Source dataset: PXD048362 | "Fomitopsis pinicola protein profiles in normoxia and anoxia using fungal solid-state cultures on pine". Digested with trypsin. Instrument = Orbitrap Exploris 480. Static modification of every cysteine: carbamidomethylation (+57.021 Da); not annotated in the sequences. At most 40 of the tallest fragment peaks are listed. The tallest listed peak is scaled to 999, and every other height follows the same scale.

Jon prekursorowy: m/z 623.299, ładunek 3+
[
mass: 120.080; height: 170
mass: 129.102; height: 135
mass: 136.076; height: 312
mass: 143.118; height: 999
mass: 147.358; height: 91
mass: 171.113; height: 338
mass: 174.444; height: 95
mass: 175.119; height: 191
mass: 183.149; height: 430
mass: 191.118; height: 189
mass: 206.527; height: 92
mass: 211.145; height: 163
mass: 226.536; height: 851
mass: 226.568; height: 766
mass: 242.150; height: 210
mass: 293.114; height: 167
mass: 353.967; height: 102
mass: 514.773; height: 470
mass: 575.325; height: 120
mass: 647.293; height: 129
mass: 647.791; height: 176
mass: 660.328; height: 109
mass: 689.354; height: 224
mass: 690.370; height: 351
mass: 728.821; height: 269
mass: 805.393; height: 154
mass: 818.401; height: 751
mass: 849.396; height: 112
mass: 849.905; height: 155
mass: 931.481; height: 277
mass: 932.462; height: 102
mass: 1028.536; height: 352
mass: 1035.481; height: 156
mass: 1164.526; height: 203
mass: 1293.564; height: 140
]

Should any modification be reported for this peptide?
No, none to report.

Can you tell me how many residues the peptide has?
17 residues.

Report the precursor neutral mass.
1866.875 Da, obtained as 3 × (m/z − 1.00728).

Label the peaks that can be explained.
175.119 -> y1+; 690.370 -> y6+; 805.393 -> y7+; 1035.481 -> y9+; 1164.526 -> y10+; 1293.564 -> y11+; 647.293 -> y11++; 728.821 -> y12++; 849.396 -> y15++; 171.113 -> b2+; 242.150 -> b3+; 575.325 -> b6+; 143.118 -> a2+; 136.076 -> imm Y; 647.791 -> y11++ 13C; 849.905 -> y15++ 13C

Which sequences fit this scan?
1. AVAGIYEETEDGKGSWR 99%
Likely co-fragmented peptide: FAPIEEAQVSR, 2+, precursor 623.82. Ions: 689.354 -> y6+; 818.401 -> y7+; 931.481 -> y8+; 1028.536 -> y9+